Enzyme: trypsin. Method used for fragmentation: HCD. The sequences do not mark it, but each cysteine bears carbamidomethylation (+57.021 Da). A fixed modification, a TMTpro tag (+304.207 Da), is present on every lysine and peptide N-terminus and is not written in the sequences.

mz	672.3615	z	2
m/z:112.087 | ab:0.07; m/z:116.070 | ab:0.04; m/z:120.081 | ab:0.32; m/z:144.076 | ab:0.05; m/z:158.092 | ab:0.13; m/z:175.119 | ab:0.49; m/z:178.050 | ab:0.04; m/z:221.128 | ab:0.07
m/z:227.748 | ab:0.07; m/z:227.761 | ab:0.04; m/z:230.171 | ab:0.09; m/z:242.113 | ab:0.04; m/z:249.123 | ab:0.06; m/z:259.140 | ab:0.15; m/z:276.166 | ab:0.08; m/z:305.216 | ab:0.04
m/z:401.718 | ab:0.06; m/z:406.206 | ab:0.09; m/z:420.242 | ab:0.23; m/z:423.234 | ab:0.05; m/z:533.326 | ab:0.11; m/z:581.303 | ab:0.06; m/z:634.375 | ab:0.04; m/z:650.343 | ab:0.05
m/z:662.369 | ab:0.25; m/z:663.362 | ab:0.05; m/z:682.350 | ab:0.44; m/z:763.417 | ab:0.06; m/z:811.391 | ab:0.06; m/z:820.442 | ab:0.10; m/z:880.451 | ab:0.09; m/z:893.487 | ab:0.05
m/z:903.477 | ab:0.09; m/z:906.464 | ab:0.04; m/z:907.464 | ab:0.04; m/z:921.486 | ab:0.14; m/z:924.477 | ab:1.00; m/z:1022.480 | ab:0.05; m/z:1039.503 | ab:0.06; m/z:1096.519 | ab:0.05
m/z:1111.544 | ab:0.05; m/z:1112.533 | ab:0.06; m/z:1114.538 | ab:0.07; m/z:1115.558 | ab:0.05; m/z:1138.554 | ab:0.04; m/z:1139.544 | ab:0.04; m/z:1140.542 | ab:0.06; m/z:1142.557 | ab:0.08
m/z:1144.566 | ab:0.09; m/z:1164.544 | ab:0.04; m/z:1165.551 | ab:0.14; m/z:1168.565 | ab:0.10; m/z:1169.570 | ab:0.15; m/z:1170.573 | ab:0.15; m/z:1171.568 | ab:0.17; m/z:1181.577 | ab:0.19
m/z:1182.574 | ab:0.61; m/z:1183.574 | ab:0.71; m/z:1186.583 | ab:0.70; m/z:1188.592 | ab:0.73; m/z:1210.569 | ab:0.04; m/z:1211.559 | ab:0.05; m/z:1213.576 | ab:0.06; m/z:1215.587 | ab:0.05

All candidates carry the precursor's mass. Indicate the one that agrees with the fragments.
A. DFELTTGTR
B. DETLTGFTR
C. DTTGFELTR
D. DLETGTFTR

D (DLETGTFTR). Matched ions (b and y): 4 for A, 9 for B, 4 for C and 14 for D.

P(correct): 99%
Assignments: {"175.119": "y1", "276.166": "y2", "423.234": "y3", "581.303": "y5", "682.350": "y6", "811.391": "y7", "406.206": "y7++", "924.477": "y8", "420.242": "b1", "533.326": "b2", "662.369": "b3", "763.417": "b4", "820.442": "b5", "921.486": "b6", "158.092": "y1-NH3", "259.140": "y2-NH3", "906.464": "y8-H2O", "903.477": "b6-H2O", "634.375": "a3", "893.487": "a6", "663.362": "precursor-H2O++", "221.128": "internal TF-CO", "249.123": "internal TF", "112.087": "Imm-R-NH3", "120.081": "Imm-F", "305.216": "tag ion", "907.464": "y8-H2O isotope"}